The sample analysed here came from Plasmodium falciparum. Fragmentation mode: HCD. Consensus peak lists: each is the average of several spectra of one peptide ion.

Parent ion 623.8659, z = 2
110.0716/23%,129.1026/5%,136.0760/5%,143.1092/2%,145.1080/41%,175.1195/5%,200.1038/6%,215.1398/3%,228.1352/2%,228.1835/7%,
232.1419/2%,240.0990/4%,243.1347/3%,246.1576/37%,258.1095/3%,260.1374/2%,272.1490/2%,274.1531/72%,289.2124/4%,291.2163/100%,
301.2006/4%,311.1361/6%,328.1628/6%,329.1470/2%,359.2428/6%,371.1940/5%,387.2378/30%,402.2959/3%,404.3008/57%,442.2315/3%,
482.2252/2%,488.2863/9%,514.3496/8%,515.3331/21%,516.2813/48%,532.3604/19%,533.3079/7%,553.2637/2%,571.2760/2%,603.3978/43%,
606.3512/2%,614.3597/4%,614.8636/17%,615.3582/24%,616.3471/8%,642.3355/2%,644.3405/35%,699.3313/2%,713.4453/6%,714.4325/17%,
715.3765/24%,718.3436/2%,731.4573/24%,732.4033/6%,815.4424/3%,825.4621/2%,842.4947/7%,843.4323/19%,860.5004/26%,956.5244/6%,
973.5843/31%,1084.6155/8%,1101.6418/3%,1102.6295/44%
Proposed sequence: [iTRAQ4plex]-ELEQAQLK[iTRAQ4plex]
Assignment confidence: near certain, 99%
Mods: an iTRAQ 4-plex tag on the N-terminus and an iTRAQ 4-plex tag on K8
Elemental formula: C49[13C]6H95N13[15N]2O17
Explained intensity: 83%
Cleavages seen: 7 of 7
Peak identities:
110.0716/23% [unassigned],129.1026/5% [unassigned],136.0760/5% [unassigned],143.1092/2% [unassigned],145.1080/41% [cleaved tag],175.1195/5% [unassigned],200.1038/6% [internal QA],215.1398/3% [internal LE-CO],228.1352/2% [unassigned],228.1835/7% [unassigned],
232.1419/2% [unassigned],240.0990/4% [internal EQ-H2O],243.1347/3% [internal LE],246.1576/37% [a1],258.1095/3% [internal EQ],260.1374/2% [unassigned],272.1490/2% [unassigned],274.1531/72% [b1],289.2124/4% [unassigned],291.2163/100% [y1],
301.2006/4% [unassigned],311.1361/6% [internal EQA-H2O],328.1628/6% [internal QAQ],329.1470/2% [internal EQA],359.2428/6% [a2],371.1940/5% [internal LEQ],387.2378/30% [b2],402.2959/3% [unassigned],404.3008/57% [y2],442.2315/3% [internal LEQA],
482.2252/2% [unassigned],488.2863/9% [a3],514.3496/8% [y3-H2O],515.3331/21% [y3-NH3],516.2813/48% [b3],532.3604/19% [y3],533.3079/7% [unassigned],553.2637/2% [unassigned],571.2760/2% [unassigned],603.3978/43% [y4],
606.3512/2% [unassigned],614.3597/4% [unassigned],614.8636/17% [p-H2O(2+)],615.3582/24% [p-NH3(2+)],616.3471/8% [a4],642.3355/2% [unassigned],644.3405/35% [b4],699.3313/2% [unassigned],713.4453/6% [unassigned],714.4325/17% [y5-NH3],
715.3765/24% [b5],718.3436/2% [unassigned],731.4573/24% [y5],732.4033/6% [unassigned],815.4424/3% [a6],825.4621/2% [unassigned],842.4947/7% [y6-H2O],843.4323/19% [b6],860.5004/26% [y6],956.5244/6% [b7],
973.5843/31% [y7],1084.6155/8% [unassigned],1101.6418/3% [unassigned],1102.6295/44% [unassigned]